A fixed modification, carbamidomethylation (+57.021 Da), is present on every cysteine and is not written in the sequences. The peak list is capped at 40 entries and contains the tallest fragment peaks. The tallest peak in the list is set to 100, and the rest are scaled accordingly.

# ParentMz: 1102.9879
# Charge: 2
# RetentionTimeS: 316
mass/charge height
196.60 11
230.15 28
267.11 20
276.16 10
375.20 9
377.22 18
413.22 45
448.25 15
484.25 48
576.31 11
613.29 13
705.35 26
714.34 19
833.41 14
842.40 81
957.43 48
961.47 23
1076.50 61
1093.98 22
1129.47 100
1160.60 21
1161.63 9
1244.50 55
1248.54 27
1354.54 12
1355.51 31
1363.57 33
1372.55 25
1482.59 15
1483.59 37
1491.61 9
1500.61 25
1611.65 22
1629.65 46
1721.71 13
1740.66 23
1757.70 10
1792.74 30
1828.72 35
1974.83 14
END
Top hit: TKFAQEQQDGDDGATEAHEK
Probability: 99%
Other contenders: -
Chemical formula: C90H137N27O38
Precursor error: -0.2 ppm
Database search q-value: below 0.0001
Measured neutral mass: 2203.961 Da
Assigned peaks: 230.15 (b2); 267.11 (internal HE); 276.16 (y2); 377.22 (b3); 413.22 (y3); 448.25 (b4); 484.25 (y4); 576.31 (b5); 613.29 (y5); 705.35 (b6); 714.34 (y6); 833.41 (b7); 842.40 (y8); 957.43 (y9); 961.47 (b8); 1076.50 (b9); 1093.98 (precursor-H2O++); 1129.47 (y11); 1244.50 (y12); 1248.54 (b11); 1354.54 (y13-H2O); 1355.51 (y13-NH3); 1363.57 (b12); 1372.55 (y13); 1482.59 (y14-H2O); 1483.59 (y14-NH3); 1491.61 (b14); 1500.61 (y14); 1611.65 (y15-H2O); 1629.65 (y15); 1721.71 (b16); 1740.66 (y16-NH3); 1757.70 (y16); 1792.74 (b17); 1828.72 (y17)

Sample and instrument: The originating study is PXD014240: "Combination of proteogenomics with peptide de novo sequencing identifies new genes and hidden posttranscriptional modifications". Organism(s): Sordaria macrospora. The sample: strain: R19027 (wild type); genotype: wild type; genome: PRJNA391581; material: mycelium; time: 7 days; medium: BMM liquid medium; method: trypsin digestion, pH 8. Protein cleavage by trypsin.